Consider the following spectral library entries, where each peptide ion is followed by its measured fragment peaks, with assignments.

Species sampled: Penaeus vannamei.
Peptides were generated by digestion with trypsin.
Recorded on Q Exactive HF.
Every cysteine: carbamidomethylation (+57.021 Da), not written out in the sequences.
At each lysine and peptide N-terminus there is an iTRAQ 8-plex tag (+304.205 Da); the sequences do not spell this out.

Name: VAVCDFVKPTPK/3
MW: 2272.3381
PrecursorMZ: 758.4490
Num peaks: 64
110.071 55
136.075 17
139.086 19
141.093 38
143.100 22
143.110 9
145.099 38
145.110 10
147.109 35
149.116 13
157.096 18
158.080 15
159.103 19
160.087 26
160.114 16
161.110 13
163.097 11
163.110 19
167.054 9
175.119 30
188.110 13
201.181 90
203.183 61
205.189 24
219.192 65
219.335 22
221.193 44
223.200 16
239.094 10
299.060 33
305.207 44 cleaved tag
323.219 10
359.025 20
388.280 10
404.275 53 b1
415.036 11
418.291 15
451.312 45 y1
475.310 27 b2
522.348 11
548.366 58 y2
570.298 13
574.381 16 b3
587.297 17
600.243 12
603.972 17
639.292 26
648.386 9
654.318 17
655.287 27
657.298 80
671.314 15
672.315 100
716.429 12
741.306 44
742.406 20
746.465 41 y4
764.433 16 b8^2
849.438 20 b5
850.454 10
985.053 21
996.505 13 b6
1095.560 9 b7
1213.692 10
Match confidence: confident

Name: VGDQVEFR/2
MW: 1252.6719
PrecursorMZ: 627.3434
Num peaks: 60
102.055 4 imm. E
110.072 12
112.088 7 imm. R-NH3
143.102 20
143.111 8
145.099 25
145.111 9
156.077 8
158.092 19 y1-NH3
161.111 7
163.111 18
167.449 4
175.119 51 y1
188.981 4
189.671 5
201.182 54
204.637 5
219.193 29
219.374 24
231.112 5
240.135 8
244.092 4 internal DQ
301.114 5 internal GDQ
304.226 8
305.162 21 y2-NH3
305.210 15
322.187 90 y2
376.283 13 a1
388.197 6 y6-H2O^2
400.185 7 internal GDQV
404.279 54 b1
427.613 4
434.209 4 y3-NH3
451.232 10 y3
451.302 4
461.298 6 b2
509.744 5
518.250 7
546.779 5
550.298 7 y4
576.330 28 b3
618.330 5 parent-H2O^2
638.728 4
660.345 13 y5-H2O
678.357 57 y5
682.305 4
704.383 27 b4
775.474 5
793.388 11 y6
803.454 15 b5
850.406 64 y7
860.383 5
931.513 5
932.496 21 b6
949.474 100
1035.495 23
1091.561 7
1093.565 21
1109.571 13
1111.579 39
Match confidence: confident